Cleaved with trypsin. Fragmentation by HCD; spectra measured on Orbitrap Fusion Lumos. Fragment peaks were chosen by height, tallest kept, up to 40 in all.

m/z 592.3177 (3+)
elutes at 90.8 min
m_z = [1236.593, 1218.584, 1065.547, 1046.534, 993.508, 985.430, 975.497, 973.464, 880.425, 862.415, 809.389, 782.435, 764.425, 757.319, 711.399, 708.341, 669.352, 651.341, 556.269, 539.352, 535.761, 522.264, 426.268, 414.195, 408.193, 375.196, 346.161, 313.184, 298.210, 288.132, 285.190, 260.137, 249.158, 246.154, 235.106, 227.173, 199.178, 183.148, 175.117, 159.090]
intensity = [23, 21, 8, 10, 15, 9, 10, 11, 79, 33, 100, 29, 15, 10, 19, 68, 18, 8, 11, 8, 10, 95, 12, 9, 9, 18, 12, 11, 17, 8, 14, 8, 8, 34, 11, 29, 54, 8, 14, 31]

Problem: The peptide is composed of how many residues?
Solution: 17 residues long.

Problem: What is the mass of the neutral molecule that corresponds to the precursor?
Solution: 1773.931 Da; that is (m/z − 1.00728) times 3.

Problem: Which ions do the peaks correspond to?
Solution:
- 175.117: y1 +R
- 246.154: y2 +A
- 375.196: y3 +E
- 522.264: y4 +F
- 708.341: y5 +W
- 809.389: y6 +T
- 880.425: y7 +A
- 993.508: y8 +L
- 1236.593: y11 +GDA
- 227.173: b2 +LL
- 298.210: b3 +A
- 426.268: b5 +AG
- 539.352: b6 +I
- 711.399: b8 +GD
- 782.435: b9 +A
- 346.161: y5-NH3²⁺
- 862.415: y7-H2O
- 975.497: y8-H2O
- 1046.534: y9-H2O
- 1218.584: y11-H2O
- 764.425: b9-H2O
- 199.178: a2
- 260.137: internal TW-CO
- 288.132: internal TW
- 313.184: internal LAAG
- 159.090: imm(W)

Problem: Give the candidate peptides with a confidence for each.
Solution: LLAAGIGDALATWFEAR
Match confidence: 99%